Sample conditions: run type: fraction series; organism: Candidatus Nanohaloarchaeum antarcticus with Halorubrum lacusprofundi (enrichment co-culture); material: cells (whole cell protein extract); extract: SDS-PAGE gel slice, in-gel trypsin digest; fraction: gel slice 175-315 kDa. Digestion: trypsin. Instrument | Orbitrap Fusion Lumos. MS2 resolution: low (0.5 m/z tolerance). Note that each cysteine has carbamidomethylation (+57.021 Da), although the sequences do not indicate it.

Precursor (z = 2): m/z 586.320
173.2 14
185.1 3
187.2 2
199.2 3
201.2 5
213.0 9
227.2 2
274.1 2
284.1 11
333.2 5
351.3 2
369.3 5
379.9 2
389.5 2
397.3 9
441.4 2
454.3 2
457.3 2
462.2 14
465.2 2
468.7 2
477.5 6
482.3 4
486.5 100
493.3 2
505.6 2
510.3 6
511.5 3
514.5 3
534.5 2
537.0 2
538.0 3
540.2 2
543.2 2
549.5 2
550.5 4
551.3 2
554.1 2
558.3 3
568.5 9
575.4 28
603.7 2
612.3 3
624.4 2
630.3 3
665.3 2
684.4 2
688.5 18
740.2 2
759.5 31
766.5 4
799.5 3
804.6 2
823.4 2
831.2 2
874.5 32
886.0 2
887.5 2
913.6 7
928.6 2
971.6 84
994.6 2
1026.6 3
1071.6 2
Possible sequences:
#1 SIPDALLESAR (0.99)
Formula: C50H86N14O18
Intensity explained: 67%
Backbone bonds with an ion: 7 of 10
Measured neutral mass: 1170.625 Da
Stretches of unproven order: S1-I2, S9-R11
Marked peaks: a2+ = 173.2; b2+ = 201.2; y3+ = 333.2; y4+ = 462.2; y9++ = 486.5; y5-NH3+ = 558.3; y5+ = 575.4; y6+ = 688.5; y7+ = 759.5; y8+ = 874.5; y9+ = 971.6